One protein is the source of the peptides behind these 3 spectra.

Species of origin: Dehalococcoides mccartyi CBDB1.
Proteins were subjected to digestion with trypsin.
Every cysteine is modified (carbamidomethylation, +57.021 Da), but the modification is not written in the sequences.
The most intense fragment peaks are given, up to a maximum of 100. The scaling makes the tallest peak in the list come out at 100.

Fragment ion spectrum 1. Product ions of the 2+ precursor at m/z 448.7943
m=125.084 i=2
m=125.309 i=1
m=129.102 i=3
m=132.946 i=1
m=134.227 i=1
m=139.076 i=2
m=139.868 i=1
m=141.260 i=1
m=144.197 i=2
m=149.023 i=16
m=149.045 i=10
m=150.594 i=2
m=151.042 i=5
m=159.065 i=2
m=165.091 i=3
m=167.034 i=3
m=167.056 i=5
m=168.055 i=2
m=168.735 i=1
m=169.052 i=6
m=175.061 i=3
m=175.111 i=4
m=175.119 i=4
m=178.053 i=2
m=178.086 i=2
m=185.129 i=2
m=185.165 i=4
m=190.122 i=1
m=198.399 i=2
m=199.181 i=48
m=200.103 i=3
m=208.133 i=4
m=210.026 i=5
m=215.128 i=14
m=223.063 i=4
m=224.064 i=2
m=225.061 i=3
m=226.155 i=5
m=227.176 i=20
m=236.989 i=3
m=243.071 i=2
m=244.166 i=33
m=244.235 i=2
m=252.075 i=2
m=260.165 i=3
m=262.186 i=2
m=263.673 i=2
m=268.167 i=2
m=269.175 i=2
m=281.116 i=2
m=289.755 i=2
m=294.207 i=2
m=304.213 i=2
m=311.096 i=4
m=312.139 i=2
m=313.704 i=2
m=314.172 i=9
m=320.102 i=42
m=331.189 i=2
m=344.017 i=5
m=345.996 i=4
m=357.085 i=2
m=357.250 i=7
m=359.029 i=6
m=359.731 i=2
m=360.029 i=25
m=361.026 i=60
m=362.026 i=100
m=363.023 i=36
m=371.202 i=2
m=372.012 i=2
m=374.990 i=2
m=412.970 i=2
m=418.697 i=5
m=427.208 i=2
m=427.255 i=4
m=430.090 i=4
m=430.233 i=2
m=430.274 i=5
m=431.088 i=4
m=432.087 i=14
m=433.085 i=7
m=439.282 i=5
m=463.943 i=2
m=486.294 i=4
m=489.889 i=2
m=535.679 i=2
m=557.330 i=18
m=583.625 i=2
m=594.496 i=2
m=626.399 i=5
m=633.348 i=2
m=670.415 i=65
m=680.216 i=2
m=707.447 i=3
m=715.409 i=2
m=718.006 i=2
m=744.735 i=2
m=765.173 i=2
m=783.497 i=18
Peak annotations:
  244.166 y2 +PK
  357.250 y3 +L
  486.294 y4 +E
  557.330 y5 +A
  670.415 y6 +I
  783.497 y7 +L
  227.176 b2 +IL
  129.102 y1-H2O
  226.155 y2-H2O
  199.181 a2
  314.172 int. IAE
  427.255 int. LIAE
Match: ILIAELPK [secure, 99%]

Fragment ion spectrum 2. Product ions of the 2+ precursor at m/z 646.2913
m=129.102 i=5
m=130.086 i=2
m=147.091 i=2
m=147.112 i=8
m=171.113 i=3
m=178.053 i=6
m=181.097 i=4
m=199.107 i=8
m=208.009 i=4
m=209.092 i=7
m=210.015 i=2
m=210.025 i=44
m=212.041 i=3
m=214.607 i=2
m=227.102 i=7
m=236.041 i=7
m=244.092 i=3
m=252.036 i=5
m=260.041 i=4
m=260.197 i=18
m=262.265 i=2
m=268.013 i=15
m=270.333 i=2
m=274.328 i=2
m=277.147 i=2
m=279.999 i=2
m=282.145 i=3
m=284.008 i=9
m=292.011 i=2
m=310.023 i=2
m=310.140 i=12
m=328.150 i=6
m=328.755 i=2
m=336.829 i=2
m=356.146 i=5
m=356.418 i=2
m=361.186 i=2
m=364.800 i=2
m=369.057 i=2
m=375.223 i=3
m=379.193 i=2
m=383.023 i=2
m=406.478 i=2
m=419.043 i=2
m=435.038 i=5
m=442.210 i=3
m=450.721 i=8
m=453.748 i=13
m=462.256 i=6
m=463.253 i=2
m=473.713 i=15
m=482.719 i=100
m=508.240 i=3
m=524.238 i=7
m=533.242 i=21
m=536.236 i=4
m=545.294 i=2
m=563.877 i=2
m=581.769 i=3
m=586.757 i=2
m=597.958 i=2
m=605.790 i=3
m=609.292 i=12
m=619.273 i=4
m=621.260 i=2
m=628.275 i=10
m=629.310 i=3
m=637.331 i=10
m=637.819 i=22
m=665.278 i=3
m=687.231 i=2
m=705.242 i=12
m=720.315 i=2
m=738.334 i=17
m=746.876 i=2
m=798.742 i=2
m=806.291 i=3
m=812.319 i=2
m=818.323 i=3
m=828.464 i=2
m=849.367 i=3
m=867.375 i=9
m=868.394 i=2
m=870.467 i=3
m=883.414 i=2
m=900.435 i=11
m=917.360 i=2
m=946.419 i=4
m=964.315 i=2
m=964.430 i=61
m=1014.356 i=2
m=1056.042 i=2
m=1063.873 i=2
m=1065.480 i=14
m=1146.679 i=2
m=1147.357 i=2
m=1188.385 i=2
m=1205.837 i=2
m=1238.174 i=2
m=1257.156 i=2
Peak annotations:
  147.112 y1 +K
  260.197 y2 +L
  375.223 y3 +D
  462.256 y4 +S
  609.292 y5 +M[Oxidation]
  738.334 y6 +E
  867.375 y7 +E
  964.430 y8 +P
  482.719 y8++
  1065.480 y9 +T
  533.242 y9++
  581.769 y10++ +P
  227.102 b2 +EP
  328.150 b3 +T
  917.360 b8
  129.102 y1-H2O
  130.086 y1-NH3
  545.294 y5-CH4SO
  849.367 y7-H2O
  900.435 y8-CH4SO
  946.419 y8-H2O
  450.721 y8-CH4SO++
  473.713 y8-H2O++
  524.238 y9-H2O++
  209.092 b2-H2O
  310.140 b3-H2O
  536.236 b5-H2O
  665.278 b6-H2O
  812.319 b7-H2O
  199.107 a2
  356.146 int. PEE
  705.242 int. PEEM[Oxidation]SD
Match: EPTPEEM[Oxidation]SDLK [secure, 99%]

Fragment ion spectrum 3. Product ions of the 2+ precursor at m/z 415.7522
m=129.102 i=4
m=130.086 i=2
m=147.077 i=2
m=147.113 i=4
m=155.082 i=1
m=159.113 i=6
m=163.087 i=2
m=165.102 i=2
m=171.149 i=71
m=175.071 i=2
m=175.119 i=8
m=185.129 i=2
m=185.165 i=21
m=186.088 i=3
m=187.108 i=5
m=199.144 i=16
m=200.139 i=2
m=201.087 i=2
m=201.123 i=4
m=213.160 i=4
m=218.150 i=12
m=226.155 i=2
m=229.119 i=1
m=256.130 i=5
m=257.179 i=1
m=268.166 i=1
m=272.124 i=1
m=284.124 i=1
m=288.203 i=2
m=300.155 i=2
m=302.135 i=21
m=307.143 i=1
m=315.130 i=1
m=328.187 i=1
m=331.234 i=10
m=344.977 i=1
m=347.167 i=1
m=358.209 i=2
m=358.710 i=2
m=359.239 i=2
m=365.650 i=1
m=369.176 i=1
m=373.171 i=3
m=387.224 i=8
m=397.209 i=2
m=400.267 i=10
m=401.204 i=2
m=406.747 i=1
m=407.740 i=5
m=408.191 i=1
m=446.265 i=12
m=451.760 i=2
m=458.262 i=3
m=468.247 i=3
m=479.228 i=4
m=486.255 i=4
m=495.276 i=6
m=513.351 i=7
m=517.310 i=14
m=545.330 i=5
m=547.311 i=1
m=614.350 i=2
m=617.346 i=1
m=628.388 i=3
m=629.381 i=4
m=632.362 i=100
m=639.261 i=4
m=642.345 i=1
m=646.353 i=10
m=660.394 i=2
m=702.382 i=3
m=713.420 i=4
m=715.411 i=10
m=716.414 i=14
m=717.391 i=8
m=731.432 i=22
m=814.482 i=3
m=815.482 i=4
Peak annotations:
  147.113 y1 +K
  218.150 y2 +A
  331.234 y3 +I
  446.265 y4 +D
  545.330 y5 +V
  632.362 y6 +S
  731.432 y7 +V
  199.144 b2 +VV
  129.102 y1-H2O
  130.086 y1-NH3
  200.139 y2-H2O
  201.123 y2-NH3
  614.350 y6-H2O
  713.420 y7-H2O
  268.166 b3-H2O
  171.149 a2
  406.747 precursor-H2O++
  159.113 int. VS-CO
  185.129 int. IA
  187.108 int. VS
  229.119 int. DI
  284.124 int. SVD-H2O
  300.155 int. DIA
  302.135 int. SVD
  328.187 int. VDI
  401.204 int. VSVD
Match: VVSVDIAK [secure, 99%]

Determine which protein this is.
Bifunctional purine biosynthesis protein PurH (purH, A0A916KNN0).

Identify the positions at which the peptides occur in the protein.
ILIAELPK (348-355), EPTPEEMSDLK (395-405), VVSVDIAK (438-445).

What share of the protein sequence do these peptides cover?
Together they cover 27 out of 513 residues (5%).